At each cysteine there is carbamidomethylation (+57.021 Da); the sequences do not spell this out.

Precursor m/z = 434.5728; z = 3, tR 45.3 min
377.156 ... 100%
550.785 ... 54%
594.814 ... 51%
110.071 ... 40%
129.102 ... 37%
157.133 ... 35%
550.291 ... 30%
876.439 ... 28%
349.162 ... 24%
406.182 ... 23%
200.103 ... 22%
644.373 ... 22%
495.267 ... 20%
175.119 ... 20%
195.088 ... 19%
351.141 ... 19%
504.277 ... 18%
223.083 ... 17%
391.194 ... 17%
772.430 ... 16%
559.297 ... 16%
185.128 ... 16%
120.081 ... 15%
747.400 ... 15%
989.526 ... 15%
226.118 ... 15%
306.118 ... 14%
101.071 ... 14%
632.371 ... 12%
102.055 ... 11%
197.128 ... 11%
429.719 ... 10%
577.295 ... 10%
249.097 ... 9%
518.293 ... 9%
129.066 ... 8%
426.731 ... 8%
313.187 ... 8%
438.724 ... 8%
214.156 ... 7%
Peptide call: LAQIEN[Deamidated]KLSER (very high, 99%)
PTMs: deamidation on N6
Formula: C55H96N16O20
Monoisotopic mass: 1300.6987 Da
Backbone bonds with an ion: 9 of 10
Neutral mass: 1300.697 Da
Residues the ladder does not order: S9-E10
Marked peaks: Q immonium = 101.071, E immonium = 102.055, a2 = 157.133, y1 = 175.119, b2 = 185.128, internal AQ = 200.103, b3 = 313.187, y3 = 391.194, y7-H2O^2 = 429.719, y7^2 = 438.724, y8^2 = 495.267, y4 = 504.277, y9-H2O^2 = 550.291, y9-NH3^2 = 550.785, y9^2 = 559.297, y10^2 = 594.814, y5 = 632.371, y6 = 747.400, y7 = 876.439, y8 = 989.526

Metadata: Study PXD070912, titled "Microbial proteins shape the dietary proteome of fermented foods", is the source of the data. The sample: material: tempeh; extract: SDS lysate, S-Trap tryptic peptides. Digestion was done with trypsin. Instrument and fragmentation method: Orbitrap Exploris 480, HCD.